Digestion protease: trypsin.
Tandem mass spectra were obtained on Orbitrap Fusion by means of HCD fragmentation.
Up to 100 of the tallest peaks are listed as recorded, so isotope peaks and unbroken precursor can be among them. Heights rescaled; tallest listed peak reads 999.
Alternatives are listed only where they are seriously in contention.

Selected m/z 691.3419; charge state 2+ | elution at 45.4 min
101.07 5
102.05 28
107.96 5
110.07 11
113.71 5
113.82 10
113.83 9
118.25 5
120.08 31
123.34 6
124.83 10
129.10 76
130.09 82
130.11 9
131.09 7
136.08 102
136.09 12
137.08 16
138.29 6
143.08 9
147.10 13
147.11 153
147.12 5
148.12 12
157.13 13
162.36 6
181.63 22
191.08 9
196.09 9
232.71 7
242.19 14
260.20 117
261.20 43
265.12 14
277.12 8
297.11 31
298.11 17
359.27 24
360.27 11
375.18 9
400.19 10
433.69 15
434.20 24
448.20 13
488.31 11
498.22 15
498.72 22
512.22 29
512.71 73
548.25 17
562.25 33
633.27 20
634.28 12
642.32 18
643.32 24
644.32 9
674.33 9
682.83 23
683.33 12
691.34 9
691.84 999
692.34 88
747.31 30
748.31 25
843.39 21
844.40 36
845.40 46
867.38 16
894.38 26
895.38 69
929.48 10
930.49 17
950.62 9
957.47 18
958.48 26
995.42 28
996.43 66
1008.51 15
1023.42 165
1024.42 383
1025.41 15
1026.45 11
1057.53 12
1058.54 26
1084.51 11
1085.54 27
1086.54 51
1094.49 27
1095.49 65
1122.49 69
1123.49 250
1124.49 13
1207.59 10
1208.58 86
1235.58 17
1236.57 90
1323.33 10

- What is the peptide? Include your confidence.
  * SMREEGGFEVIK (0.99)

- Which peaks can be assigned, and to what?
  m/z 147.11: y1+ +K
m/z 260.20: y2+ +I
m/z 359.27: y3+ +V
m/z 488.31: y4+ +E
m/z 375.18: b3+ +SMR
m/z 633.27: b5+ +EE
m/z 747.31: b7+ +GG
m/z 894.38: b8+ +F
m/z 1023.42: b9+ +E
m/z 512.22: b9++
m/z 1122.49: b10+ +V
m/z 1235.58: b11+ +I
m/z 129.10: y1-H2O+
m/z 130.09: y1-NH3+
m/z 242.19: y2-H2O+
m/z 191.08: a2+
m/z 995.42: a9+
m/z 1094.49: a10+
m/z 682.83: p-NH3++
m/z 102.05: Imm-E
m/z 120.08: Imm-F
m/z 130.11: y1-H2O+ isotope
m/z 131.09: y1-NH3+ isotope
m/z 148.12: y1+ isotope
m/z 261.20: y2+ isotope
m/z 360.27: y3+ isotope
m/z 683.33: p-NH3++ isotope
m/z 748.31: b7+ isotope

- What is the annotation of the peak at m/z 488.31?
  The ion observed at m/z 488.31 is y4+. It represents the last 4 residues (EVIK), charge 1+.